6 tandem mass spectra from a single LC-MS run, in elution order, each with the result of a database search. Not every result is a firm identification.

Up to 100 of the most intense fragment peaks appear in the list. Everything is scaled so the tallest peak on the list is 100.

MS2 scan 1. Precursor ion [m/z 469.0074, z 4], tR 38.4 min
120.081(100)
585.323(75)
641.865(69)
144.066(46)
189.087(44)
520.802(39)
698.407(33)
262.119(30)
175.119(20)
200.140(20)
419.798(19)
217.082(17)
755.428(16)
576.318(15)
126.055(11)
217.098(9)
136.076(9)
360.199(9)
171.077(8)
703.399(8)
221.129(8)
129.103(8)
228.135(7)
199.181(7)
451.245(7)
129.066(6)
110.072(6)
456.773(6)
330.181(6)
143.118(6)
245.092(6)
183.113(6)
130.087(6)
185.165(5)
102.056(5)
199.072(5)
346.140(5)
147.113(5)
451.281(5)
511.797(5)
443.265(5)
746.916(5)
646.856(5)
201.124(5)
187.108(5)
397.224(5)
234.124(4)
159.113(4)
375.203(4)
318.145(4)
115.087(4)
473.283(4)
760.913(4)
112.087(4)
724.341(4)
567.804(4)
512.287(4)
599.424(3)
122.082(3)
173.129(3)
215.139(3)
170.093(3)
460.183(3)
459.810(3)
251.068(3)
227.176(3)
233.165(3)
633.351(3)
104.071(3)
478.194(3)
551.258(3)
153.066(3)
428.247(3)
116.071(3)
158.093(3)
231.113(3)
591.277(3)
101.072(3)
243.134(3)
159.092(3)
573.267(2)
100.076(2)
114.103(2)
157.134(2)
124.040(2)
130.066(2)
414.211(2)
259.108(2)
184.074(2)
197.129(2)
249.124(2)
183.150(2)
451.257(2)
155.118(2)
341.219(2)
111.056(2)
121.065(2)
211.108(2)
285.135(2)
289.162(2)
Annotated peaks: {"y1 +R": 175.119, "y2 +N": 289.162, "y3 +A": 360.199, "y4 +I": 473.283, "y7++ +RPK[Carboxymethyl]": 456.773, "y8++ +Q": 520.802, "y9++ +E": 585.323, "y10++ +L": 641.865, "y10+++": 428.247, "y11++ +L": 698.407, "y12++ +N": 755.428, "b2 +DT": 217.082, "b4 +FN": 478.194, "b5 +L": 591.277, "y1-NH3": 158.093, "y8-NH3++": 512.287, "y9-H2O++": 576.318, "y10-NH3++": 633.351, "y12-NH3++": 746.916, "b2-H2O": 199.072, "b3-H2O": 346.140, "b4-H2O": 460.183, "b5-H2O": 573.267, "a2": 189.087, "internal-LL-CO": 199.181, "internal-NL-CO": 200.140, "internal-LE-CO": 215.139, "internal-TF-CO": 221.129, "internal-LL": 227.176, "internal-NL": 228.135, "internal-TF-H2O": 231.113, "internal-FN-CO": 234.124, "internal-LE": 243.134, "internal-TF": 249.124, "internal-FN": 262.119, "internal-NLL": 341.219, "internal-FNL": 375.203, "internal-EQR": 414.211, "imm(Q)": 101.072, "imm(E)": 102.056, "imm(R-NH3)": 112.087, "imm(F)": 120.081}
Putative IDs:
- DTFNLLEQRPK[Carboxymethyl]IANR: 70%

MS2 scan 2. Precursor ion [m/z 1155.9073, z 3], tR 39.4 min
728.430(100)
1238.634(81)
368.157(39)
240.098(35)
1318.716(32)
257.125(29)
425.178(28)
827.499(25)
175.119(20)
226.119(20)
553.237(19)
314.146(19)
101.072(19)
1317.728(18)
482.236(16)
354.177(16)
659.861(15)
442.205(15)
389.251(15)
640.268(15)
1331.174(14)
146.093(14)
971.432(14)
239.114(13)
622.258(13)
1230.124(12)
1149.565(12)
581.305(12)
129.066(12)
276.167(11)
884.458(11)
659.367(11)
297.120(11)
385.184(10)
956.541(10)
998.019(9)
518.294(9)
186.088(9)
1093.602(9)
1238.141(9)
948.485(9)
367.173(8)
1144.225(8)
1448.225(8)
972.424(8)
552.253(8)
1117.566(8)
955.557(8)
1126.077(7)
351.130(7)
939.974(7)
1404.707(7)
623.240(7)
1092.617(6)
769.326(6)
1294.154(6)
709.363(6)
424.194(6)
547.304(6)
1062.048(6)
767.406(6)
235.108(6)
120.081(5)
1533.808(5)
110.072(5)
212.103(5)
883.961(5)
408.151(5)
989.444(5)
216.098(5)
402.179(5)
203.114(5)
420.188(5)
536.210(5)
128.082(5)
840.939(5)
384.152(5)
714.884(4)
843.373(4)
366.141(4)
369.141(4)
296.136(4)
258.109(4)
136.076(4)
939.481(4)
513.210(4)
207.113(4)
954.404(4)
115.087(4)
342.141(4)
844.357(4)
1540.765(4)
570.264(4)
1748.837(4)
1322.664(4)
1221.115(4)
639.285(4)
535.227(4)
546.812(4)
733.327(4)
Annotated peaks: {"y1 +R": 175.119, "y2 +T": 276.167, "y3 +I": 389.251, "y4 +E": 518.294, "y6 +PI": 728.430, "y7 +V": 827.499, "y8 +Q[Deamidated]": 956.541, "y9 +H": 1093.602, "y9++": 547.304, "y11 +PQ": 1318.716, "y11++": 659.861, "y13 +SQ": 1533.808, "y13++": 767.406, "y14++ +F": 840.939, "y15++ +S": 884.458, "y16++ +Q": 948.485, "y17++ +V": 998.019, "y18++ +Q": 1062.048, "y19++ +Q": 1126.077, "y21++ +PQ": 1238.634, "y23++ +GQ": 1331.174, "y24++ +F": 1404.707, "y25++ +S": 1448.225, "y27++ +GQ": 1540.765, "b2 +QQ": 257.125, "b3 +Q": 385.184, "b4 +G": 442.205, "b5 +Q": 570.264, "b9": 989.444, "y12-H2O++": 714.884, "y16-H2O++": 939.481, "y16-NH3++": 939.974, "y19-NH3++": 1117.566, "y21-NH3++": 1230.124, "y22-NH3++": 1294.154, "y23-NH3++": 1322.664, "b2-H2O": 239.114, "b2-NH3": 240.098, "b3-H2O": 367.173, "b3-NH3": 368.157, "b4-H2O": 424.194, "b4-NH3": 425.178, "b5-H2O": 552.253, "b5-NH3": 553.237, "b6-H2O": 639.285, "b6-NH3": 640.268, "b8-H2O": 843.373, "b8-NH3": 844.357, "b9-H2O": 971.432, "b9-NH3": 972.424, "a1": 101.072, "parent-H2O+++": 1149.565, "internal-QG": 186.088, "internal-SF-CO": 207.113, "internal-QS": 216.098, "internal-QP": 226.119, "internal-SF": 235.108, "internal-QQG": 314.146, "internal-QPQ": 354.177, "internal-GQSF": 420.188, "internal-QPQQ": 482.236, "internal-PQQQV": 581.305, "internal-PQQQVQ": 709.363, "imm(H)": 110.072, "imm(F)": 120.081}
Putative IDs:
- QQQGQSFGQPQQQVQSFSQPQHQ[Deamidated]VPIEITR selected as M+1: 90%

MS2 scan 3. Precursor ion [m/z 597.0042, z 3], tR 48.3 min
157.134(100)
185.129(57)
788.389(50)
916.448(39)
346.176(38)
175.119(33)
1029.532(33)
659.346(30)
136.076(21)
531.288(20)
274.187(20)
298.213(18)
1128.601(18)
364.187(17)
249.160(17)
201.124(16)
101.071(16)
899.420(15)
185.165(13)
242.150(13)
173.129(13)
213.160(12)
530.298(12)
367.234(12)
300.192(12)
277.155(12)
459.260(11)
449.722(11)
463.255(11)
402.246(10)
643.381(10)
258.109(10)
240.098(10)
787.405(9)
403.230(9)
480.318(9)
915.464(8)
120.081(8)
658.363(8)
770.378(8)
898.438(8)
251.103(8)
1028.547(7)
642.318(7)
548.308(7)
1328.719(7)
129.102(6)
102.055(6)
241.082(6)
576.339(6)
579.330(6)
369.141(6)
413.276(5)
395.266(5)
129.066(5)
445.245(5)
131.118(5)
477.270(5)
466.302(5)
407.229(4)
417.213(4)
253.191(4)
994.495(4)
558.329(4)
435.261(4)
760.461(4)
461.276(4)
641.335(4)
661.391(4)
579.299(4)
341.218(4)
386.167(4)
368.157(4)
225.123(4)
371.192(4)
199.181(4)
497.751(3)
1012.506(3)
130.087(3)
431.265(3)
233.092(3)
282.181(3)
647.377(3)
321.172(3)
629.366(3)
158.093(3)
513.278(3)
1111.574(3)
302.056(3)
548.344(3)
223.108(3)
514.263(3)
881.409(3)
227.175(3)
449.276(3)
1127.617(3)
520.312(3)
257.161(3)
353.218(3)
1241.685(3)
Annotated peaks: {"y1 +R": 175.119, "y2 +V": 274.187, "y3 +Q[Deamidated]": 403.230, "y4 +Q": 531.288, "y5 +Q": 659.346, "y6 +E": 788.389, "y7 +Q": 916.448, "y8 +L": 1029.532, "y9 +V": 1128.601, "y10 +I": 1241.685, "y11 +S": 1328.719, "b2 +AI": 185.129, "b3 +I": 298.213, "b4 +Y": 461.276, "b5 +S": 548.308, "b6 +I": 661.391, "b7 +V": 760.461, "y1-NH3": 158.093, "y2-NH3": 257.161, "y4-H2O": 513.278, "y4-NH3": 514.263, "y5-NH3": 642.318, "y6-H2O": 770.378, "y7-H2O": 898.438, "y7-NH3": 899.420, "y7-H2O++": 449.722, "y8-NH3": 1012.506, "y9-NH3": 1111.574, "b5-H2O": 530.298, "b6-H2O": 643.381, "a2": 157.134, "a5": 520.312, "internal-SI-CO": 173.129, "internal-IV-CO": 185.165, "internal-II-CO": 199.181, "internal-SI": 201.124, "internal-IV": 213.160, "internal-YS-CO": 223.108, "internal-II": 227.175, "internal-YS-H2O": 233.092, "internal-QE-H2O": 240.098, "internal-LQ": 242.150, "internal-IY-CO": 249.160, "internal-YS": 251.103, "internal-QE": 258.109, "internal-IY": 277.155, "internal-SIV-H2O": 282.181, "internal-SIV": 300.192, "internal-VLQ": 341.218, "internal-IYS-H2O": 346.176, "internal-IYS": 364.187, "internal-QEQ-H2O": 368.157, "internal-LQE": 371.192, "internal-QEQ": 386.167, "internal-SIVL": 413.276, "internal-YSIV": 463.255, "internal-IIYS": 477.270, "imm(Q)": 101.071, "imm(E)": 102.055, "imm(Y)": 136.076}
Putative IDs:
- AIIYSIVLQEQQQ[Deamidated]VR: 75%
- AIIYSIVLQEQQ[Deamidated]QVR: 25%

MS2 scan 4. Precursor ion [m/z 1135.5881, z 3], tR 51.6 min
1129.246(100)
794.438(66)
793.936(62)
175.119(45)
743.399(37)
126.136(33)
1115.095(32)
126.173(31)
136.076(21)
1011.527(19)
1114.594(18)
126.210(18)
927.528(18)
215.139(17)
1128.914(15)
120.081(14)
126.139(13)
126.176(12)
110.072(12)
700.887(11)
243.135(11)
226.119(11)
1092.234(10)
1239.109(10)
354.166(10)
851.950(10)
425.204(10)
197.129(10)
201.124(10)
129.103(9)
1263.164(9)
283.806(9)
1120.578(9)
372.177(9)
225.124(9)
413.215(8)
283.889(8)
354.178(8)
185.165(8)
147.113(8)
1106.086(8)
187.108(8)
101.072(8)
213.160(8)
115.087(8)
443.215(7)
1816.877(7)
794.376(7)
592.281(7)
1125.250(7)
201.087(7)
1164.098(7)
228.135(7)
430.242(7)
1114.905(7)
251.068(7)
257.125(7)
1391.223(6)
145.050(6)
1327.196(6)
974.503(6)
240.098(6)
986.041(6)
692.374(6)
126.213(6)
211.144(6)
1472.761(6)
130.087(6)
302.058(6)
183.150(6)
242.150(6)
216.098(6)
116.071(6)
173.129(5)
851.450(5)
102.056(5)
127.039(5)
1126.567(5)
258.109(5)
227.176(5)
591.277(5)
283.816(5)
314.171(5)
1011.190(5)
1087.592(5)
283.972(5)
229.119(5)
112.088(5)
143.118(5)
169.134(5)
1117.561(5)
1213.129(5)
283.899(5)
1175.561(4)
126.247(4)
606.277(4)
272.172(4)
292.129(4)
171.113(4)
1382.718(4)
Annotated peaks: {"y1 +R": 175.119, "y4 +PGT": 430.242, "y9": 927.528, "y13++": 700.887, "y15++ +VS": 793.936, "y16++ +D": 851.450, "y18++ +LR": 986.041, "y20++ +QQ[Deamidated]": 1114.594, "y27+++": 1011.190, "b2 +EL": 243.135, "b3 +E": 372.177, "b4 +A": 443.215, "b5 +Y": 606.277, "b10": 1175.561, "b15": 1816.877, "y4-NH3": 413.215, "y13-NH3++": 692.374, "y20-NH3++": 1106.086, "y22-NH3++": 1213.129, "b2-H2O": 225.124, "b3-H2O": 354.166, "b4-H2O": 425.204, "a1": 102.056, "a2": 215.139, "parent-H2O+++": 1128.914, "parent-NH3+++": 1129.246, "internal-LEA": 314.171, "imm(Q)": 101.072, "imm(R-NH3)": 112.088, "imm(Y)": 136.076, "y15++ isotope": 794.438, "y16++ isotope": 851.950, "y27+++ isotope": 1011.527, "y20++ isotope": 1115.095}
Putative IDs:
- ELEAYQQVVDQQ[Deamidated]LRDVSPGYRPITVSPGTR selected as M+2: 50%
- ELEAYQQVVDQ[Deamidated]QLRDVSPGYRPITVSPGTR selected as M+2: 35%

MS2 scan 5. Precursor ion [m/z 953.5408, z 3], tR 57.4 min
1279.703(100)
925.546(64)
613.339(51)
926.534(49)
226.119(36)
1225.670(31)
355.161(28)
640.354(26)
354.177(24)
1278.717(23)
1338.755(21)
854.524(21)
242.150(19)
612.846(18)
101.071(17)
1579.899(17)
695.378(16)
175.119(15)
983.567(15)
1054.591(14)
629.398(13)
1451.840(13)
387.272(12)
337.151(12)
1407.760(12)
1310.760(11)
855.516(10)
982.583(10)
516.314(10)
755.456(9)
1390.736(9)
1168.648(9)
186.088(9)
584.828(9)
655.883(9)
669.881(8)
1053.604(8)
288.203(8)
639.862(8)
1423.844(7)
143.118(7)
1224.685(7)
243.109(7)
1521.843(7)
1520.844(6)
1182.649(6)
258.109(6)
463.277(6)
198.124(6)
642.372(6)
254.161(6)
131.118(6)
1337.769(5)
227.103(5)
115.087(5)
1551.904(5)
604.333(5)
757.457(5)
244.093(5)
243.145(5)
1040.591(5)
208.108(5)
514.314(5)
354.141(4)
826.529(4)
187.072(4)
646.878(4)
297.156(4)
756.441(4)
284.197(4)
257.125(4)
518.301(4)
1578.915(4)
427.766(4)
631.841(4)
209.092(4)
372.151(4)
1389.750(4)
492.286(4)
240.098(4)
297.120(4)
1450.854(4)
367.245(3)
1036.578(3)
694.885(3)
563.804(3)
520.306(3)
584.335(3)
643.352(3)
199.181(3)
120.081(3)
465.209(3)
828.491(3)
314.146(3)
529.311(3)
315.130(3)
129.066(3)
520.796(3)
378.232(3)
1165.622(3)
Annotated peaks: {"y1 +R": 175.119, "y2 +I": 288.203, "y3 +V": 387.272, "y4 +E": 516.314, "y5 +L": 629.398, "y6 +Q": 757.457, "y7 +A": 828.491, "y8 +P": 925.546, "y8++": 463.277, "y9 +Q[Deamidated]": 1054.591, "y10 +Q": 1182.649, "y11 +P": 1279.703, "y11++": 640.354, "y12 +Q": 1407.760, "y13 +I": 1520.844, "b2 +RP": 254.161, "b3 +L": 367.245, "b4 +F": 514.314, "b5 +Q": 642.372, "b6 +L": 755.456, "b6++": 378.232, "b7 +V": 854.524, "b7++": 427.766, "b8 +Q[Deamidated]": 983.567, "b8++": 492.286, "b9 +G": 1040.591, "b9++": 520.796, "b10 +Q": 1168.648, "b10++": 584.828, "b11 +G": 1225.670, "b11++": 613.339, "b12 +I": 1338.755, "b12++": 669.881, "b13 +I": 1451.840, "b14 +Q": 1579.899, "y9-H2O": 1036.578, "y10-NH3": 1165.622, "y11-NH3++": 631.841, "y12-H2O": 1389.750, "y12-NH3": 1390.736, "y12-H2O++": 695.378, "b11-H2O++": 604.333, "a7": 826.529, "a12": 1310.760, "a13": 1423.844, "a14": 1551.904, "internal-GQ": 186.088, "internal-Q[Deamidated]G": 187.072, "internal-QP-CO": 198.124, "internal-QP": 226.119, "internal-Q[Deamidated]P": 227.103, "internal-QL": 242.150, "internal-GQG": 243.109, "internal-QQ[Deamidated]": 258.109, "internal-GII": 284.197, "internal-PAQ": 297.156, "internal-Q[Deamidated]GQ": 315.130, "internal-QPQ": 354.177, "internal-PQQ[Deamidated]": 355.161, "internal-Q[Deamidated]GQG": 372.151, "imm(Q)": 101.071, "imm(F)": 120.081, "y13 isotope": 1521.843}
Putative IDs:
- RPLFQLVQ[Deamidated]GQGIIQPQQ[Deamidated]PAQLEVIR: 75%
- RPLFQLVQ[Deamidated]GQGIIQPQ[Deamidated]QPAQLEVIR: 25%

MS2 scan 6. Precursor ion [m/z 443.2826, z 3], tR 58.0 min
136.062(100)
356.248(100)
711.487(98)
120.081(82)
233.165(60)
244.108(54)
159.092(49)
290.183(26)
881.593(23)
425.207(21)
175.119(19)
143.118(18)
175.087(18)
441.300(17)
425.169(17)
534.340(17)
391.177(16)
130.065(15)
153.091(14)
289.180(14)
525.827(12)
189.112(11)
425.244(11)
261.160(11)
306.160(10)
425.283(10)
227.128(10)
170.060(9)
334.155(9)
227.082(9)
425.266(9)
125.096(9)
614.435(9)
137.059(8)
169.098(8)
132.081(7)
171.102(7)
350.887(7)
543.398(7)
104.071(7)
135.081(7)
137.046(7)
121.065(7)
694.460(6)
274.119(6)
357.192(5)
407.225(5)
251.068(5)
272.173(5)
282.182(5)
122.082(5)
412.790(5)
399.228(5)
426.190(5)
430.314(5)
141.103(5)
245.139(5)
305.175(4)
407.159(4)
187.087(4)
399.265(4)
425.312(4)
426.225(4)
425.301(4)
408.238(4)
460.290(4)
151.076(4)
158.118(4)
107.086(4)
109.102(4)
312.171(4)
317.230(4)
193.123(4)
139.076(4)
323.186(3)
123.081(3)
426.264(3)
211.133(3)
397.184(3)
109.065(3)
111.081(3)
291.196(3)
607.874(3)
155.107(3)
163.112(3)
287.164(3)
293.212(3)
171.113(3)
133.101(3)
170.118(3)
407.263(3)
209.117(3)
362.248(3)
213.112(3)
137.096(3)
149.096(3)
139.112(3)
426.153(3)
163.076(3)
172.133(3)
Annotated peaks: {"y1 +R": 175.119, "y2 +K[Methyl]": 317.230, "y3 +L": 430.314, "y4 +L": 543.398, "y5 +A": 614.435, "y6 +P": 711.487, "y6++": 356.248, "y7++ +I": 412.790, "y8 +G": 881.593, "y8++": 441.300, "y9++ +W": 534.340, "y10++ +F": 607.874, "b2 +IF": 261.160, "y6-NH3": 694.460, "y9-NH3++": 525.827, "a2": 233.165, "internal-PA-CO": 141.103, "internal-GI-CO": 143.118, "internal-PA": 169.098, "internal-GI": 171.113, "internal-WG": 244.108, "internal-IPA": 282.182, "internal-FW-CO": 306.160, "internal-FW": 334.155, "internal-WGI": 357.192, "internal-FWG": 391.177, "imm(F)": 120.081, "imm(W)": 159.092}
Putative IDs:
- IFWGIPALLK[Methyl]R: 90%

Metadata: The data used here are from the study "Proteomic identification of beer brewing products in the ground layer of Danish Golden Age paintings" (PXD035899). Recorded for this sample: material: painting ground layer (canvas). Cleavage enzyme: trypsin. Instrument and fragmentation method: Q Exactive HF, HCD.